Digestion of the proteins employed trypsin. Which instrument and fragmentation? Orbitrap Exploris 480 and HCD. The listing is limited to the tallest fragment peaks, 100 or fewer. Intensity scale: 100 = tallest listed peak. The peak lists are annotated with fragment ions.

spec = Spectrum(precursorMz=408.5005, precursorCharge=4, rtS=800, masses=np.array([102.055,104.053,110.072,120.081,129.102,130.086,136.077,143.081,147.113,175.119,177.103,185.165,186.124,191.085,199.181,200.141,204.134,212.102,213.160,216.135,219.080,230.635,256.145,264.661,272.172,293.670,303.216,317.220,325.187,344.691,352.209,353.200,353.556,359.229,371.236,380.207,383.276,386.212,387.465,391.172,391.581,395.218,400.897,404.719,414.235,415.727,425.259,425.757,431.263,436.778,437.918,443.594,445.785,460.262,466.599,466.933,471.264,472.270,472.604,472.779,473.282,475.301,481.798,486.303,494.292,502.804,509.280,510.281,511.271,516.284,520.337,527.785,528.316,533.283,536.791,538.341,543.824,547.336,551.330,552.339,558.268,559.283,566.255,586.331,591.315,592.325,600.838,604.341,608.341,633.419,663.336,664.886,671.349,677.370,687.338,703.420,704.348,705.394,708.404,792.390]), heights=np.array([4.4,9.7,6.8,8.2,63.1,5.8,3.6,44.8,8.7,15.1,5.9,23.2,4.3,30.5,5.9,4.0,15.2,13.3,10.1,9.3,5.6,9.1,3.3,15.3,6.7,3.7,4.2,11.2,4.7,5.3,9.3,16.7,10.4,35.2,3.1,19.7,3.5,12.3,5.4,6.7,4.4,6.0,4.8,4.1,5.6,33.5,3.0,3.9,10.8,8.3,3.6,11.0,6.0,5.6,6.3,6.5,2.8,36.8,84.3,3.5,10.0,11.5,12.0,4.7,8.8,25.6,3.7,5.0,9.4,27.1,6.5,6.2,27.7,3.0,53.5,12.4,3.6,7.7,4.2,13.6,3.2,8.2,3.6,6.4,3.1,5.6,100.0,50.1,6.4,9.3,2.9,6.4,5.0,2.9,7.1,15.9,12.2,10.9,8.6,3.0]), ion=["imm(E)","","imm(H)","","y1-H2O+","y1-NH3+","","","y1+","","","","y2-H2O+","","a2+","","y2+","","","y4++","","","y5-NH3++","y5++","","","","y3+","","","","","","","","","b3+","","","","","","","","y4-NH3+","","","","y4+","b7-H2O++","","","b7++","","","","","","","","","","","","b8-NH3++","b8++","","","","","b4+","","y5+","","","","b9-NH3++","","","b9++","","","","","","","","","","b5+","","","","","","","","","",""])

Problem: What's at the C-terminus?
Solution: Lysine (K)

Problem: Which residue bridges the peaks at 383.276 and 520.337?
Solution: The interval measures 137.061 and matches histidine (H), residue mass 137.059.

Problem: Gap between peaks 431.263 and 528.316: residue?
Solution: They sit 97.053 apart, and that matches proline (P) (residue mass 97.053).

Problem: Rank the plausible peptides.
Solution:
* IIRHLKENVPNIGK (99%)

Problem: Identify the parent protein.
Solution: 2-isopropylmalate synthase (leuA, B2ULC1), residues 184 to 197.

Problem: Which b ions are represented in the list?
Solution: b3, b4, b5, b7, b8 and b9.

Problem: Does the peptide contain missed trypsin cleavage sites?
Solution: n = 2; after R3 and K6.